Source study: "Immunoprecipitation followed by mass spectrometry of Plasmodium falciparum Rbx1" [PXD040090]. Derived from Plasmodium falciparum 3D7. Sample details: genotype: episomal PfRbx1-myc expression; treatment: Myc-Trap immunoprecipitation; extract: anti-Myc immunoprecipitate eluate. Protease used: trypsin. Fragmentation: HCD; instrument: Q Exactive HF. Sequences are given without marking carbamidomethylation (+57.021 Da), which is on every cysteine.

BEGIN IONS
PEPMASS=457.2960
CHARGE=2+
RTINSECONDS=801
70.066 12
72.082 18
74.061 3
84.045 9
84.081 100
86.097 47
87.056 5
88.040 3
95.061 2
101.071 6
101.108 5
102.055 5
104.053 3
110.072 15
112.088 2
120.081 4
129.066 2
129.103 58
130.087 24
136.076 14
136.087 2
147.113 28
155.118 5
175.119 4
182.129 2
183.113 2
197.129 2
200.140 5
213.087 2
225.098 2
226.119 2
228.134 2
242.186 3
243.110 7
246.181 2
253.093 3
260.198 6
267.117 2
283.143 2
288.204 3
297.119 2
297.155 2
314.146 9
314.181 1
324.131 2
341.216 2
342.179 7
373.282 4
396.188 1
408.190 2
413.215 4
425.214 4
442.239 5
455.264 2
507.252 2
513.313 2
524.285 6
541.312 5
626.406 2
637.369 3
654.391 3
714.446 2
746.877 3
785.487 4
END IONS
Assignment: KANQVLLK
Probability: 0.99
PTMs: none; Molecular formula: C41H76N12O11; Intensity explained: 76%; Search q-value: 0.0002; Neutral mass: 912.577 Da; Residues whose order the peaks leave open: none
Peak identities: 72.08 Imm-V; 84.05 Imm-Q-NH3; 84.08 Imm-K-NH3; 86.10 Imm-L/I; 87.06 Imm-N; 101.07 Imm-Q; 101.11 a1; 129.10 y1-H2O; 130.09 y1-NH3; 147.11 y1; 182.13 b2-H2O; 183.11 b2-NH3; 200.14 b2; 242.19 y2-H2O; 260.20 y2; 297.16 b3-NH3; 314.15 int ANQ; 314.18 b3; 341.22 int QVL; 342.18 int NQV; 373.28 y3; 413.22 int ANQV; 425.21 b4-NH3; 442.24 b4; 455.26 int NQVL; 513.31 a5; 524.29 b5-NH3; 541.31 b5; 637.37 b6-NH3; 654.39 b6; 714.45 y6; 785.49 y7